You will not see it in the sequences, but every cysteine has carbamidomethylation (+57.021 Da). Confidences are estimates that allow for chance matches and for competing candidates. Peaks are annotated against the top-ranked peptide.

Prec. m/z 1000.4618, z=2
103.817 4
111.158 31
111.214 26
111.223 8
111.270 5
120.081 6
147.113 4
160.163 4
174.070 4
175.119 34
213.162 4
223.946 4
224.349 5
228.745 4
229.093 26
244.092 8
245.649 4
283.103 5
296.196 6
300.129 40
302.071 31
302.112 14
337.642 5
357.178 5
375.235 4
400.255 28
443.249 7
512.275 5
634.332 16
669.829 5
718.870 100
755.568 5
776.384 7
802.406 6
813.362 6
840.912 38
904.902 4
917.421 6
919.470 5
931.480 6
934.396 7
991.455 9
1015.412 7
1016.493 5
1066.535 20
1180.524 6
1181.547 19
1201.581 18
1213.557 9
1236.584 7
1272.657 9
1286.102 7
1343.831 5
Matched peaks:
m/z 120.081: immonium F
m/z 175.119: y1
m/z 302.112: b3-H2O
m/z 375.235: y3
m/z 634.332: y5
m/z 718.870: y12^2
m/z 776.384: y13^2
m/z 813.362: b14^2
m/z 840.912: y14^2
m/z 904.902: b16-NH3^2
m/z 919.470: y8
m/z 934.396: b8
m/z 991.455: p-H2O^2
m/z 1066.535: y9
m/z 1180.524: b10
m/z 1181.547: y10
Suggested sequence: GFDEDVRDFVGEQMSLR - almost certain
Monoisotopic mass: 1998.9105 Da
Mass error: -0.7 ppm
Share of listed intensity explained: 45%
Bonds covered: 10 of 16

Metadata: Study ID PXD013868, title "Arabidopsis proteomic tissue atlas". Organism(s): Arabidopsis thaliana. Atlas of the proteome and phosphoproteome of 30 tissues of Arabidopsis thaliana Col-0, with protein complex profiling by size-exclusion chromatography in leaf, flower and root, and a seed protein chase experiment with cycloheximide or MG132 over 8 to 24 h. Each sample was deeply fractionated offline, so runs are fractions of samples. Sample details: strain: Columbia-0; genotype: wild type. Proteins were digested with trypsin. MS/MS on Q Exactive HF, fragmentation by HCD.